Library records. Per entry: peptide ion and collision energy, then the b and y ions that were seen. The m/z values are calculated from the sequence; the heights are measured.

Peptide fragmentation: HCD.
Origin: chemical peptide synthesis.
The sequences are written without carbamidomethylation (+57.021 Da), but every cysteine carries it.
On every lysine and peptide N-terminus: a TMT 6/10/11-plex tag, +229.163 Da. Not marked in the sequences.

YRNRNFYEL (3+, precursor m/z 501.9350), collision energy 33
[132.102,100] <y1>
[261.145,6] <y2>
[275.171,19] <b2²⁺>
[332.192,6] <b3²⁺>
[393.234,3] <b1>
[410.243,22] <b4²⁺>
[424.208,3] <y3>
[467.264,22] <b5²⁺>
[540.799,22] <b6²⁺>
[622.330,19] <b7²⁺>
[686.852,44] <b8²⁺>
[955.463,3] <y7>

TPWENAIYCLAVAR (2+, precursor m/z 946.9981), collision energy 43
[175.119,71] <y1>
[246.156,16] <y2>
[331.218,100] <b1>
[345.224,11] <y3>
[416.262,17] <y4>
[428.271,2] <b2>
[529.346,12] <y5>
[614.350,14] <b3>
[689.376,14] <y6>
[743.393,14] <b4>
[852.440,20] <y7>
[857.435,18] <b5>
[928.473,27] <b6>
[965.524,10] <y8>
[1036.561,11] <y9>
[1041.557,13] <b7>
[1150.604,18] <y10>
[1204.620,5] <b8>
[1279.646,10] <y11>
[1364.651,2] <b9>
[1465.726,4] <y12>
[1562.778,14] <y13>

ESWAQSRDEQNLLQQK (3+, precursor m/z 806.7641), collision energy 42
[359.213,81] <b1>
[376.276,100] <y1>
[446.245,63] <b2>
[504.334,56] <y2>
[537.780,7] <b7²⁺>
[595.294,21] <b8²⁺>
[632.324,40] <b3>
[659.815,12] <b9²⁺>
[703.361,54] <b4>
[723.844,14] <b10²⁺>
[745.477,29] <y4>
[780.866,47] <b11²⁺>
[831.420,36] <b5>
[837.408,11] <b12²⁺>
[858.561,5] <y5>
[893.950,6] <b13²⁺>
[918.452,14] <b6>
[957.979,3] <b14²⁺>
[972.604,4] <y6>
[1030.540,3] <y15²⁺>
[1189.580,5] <b8>
[1318.623,3] <b9>

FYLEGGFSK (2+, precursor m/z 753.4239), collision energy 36
[376.276,33] <y1>
[377.239,96] <b1>
[463.308,40] <y2>
[540.302,100] <b2>
[610.376,22] <y3>
[653.386,48] <b3>
[667.398,37] <y4>
[724.419,93] <y5>
[782.429,72] <b4>
[839.450,20] <b5>
[853.462,77] <y6>
[896.472,27] <b6>
[966.546,67] <y7>
[1043.540,26] <b7>
[1129.609,87] <y8>
[1130.572,41] <b8>

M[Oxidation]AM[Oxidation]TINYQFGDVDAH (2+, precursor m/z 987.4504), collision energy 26
[156.077,77] <y1>
[227.114,45] <y2>
[342.141,31] <y3>
[377.206,7] <b1>
[441.209,24] <y4>
[448.243,5] <b2>
[556.236,5] <y5>
[595.278,5] <b3>
[613.258,21] <y6>
[696.326,4] <b4>
[760.326,19] <y7>
[809.410,10] <b5>
[888.385,5] <y8>
[923.453,100] <b6>
[1051.448,5] <y9>
[1086.516,13] <b7>
[1165.491,9] <y10>
[1214.575,13] <b8>
[1361.643,8] <b9>
[1533.692,7] <b11>
[1632.760,6] <b12>
[1747.787,5] <b13>

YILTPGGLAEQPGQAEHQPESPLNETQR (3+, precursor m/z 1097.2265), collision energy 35
[175.119,8] <y1>
[303.178,3] <y2>
[393.234,31] <b1>
[404.225,8] <y3>
[506.318,31] <b2>
[533.268,4] <y4>
[619.402,36] <b3>
[647.311,4] <y5>
[718.350,2] <y12²⁺>
[720.449,62] <b4>
[760.395,1] <y6>
[857.448,16] <y7>
[874.524,4] <b6>
[931.545,19] <b7>
[944.480,21] <y8>
[959.456,5] <y17²⁺>
[996.523,4] <b17²⁺>
[1044.629,12] <b8>
[1060.552,3] <b18²⁺>
[1073.522,6] <y9>
[1115.666,10] <b9>
[1170.575,100] <y10>
[1173.600,3] <b20²⁺>
[1244.709,15] <b10>
[1298.634,16] <y11>
[1372.767,17] <b11>
[1435.692,12] <y12>
[1564.735,5] <y13>
[1635.772,5] <y14>
[1654.900,2] <b14>
[1820.852,3] <y16>
[1854.980,2] <b16>
[1917.905,8] <y17>